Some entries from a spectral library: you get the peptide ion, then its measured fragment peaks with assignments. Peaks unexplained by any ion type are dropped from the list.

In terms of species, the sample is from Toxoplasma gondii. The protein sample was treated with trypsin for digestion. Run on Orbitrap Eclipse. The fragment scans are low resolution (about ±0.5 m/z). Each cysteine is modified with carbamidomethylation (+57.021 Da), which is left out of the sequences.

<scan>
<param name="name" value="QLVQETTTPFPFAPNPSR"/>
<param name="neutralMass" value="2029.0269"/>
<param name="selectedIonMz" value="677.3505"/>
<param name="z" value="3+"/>
<mz>120.02 242.15 245.17 324.26 341.22 359.28 443.38 469.30 473.28 553.32 570.32 571.38 598.42 641.41 642.39 666.38 681.47 699.54 788.56 789.51 868.49 883.56 885.55 886.57 901.47 1032.62 1033.73 1129.70 1130.74</mz>
<y>9 6 21 6 8 7 66 4 4 3 62 21 5 33 11 3 5 10 30 11 3 14 100 48 7 10 5 17 12</y>
<ann>"imm. F" "b2" "y2-NH3" "b3-NH3" "b3 or y3-H2O" "y3" "y8++" "b4" "y4" "y5-NH3" "y5" "y5 iso1" "b5" "y6" "y6 iso1" "y12++" "b6-H2O" "b6" "y7" "y7 iso1" "y8-NH3" "b8-H2O" "y8" "y8 iso1" "b8" "y9" "y9 iso1" "y10" "y10 iso1"</ann>
</scan>
Confidence: confident, 99%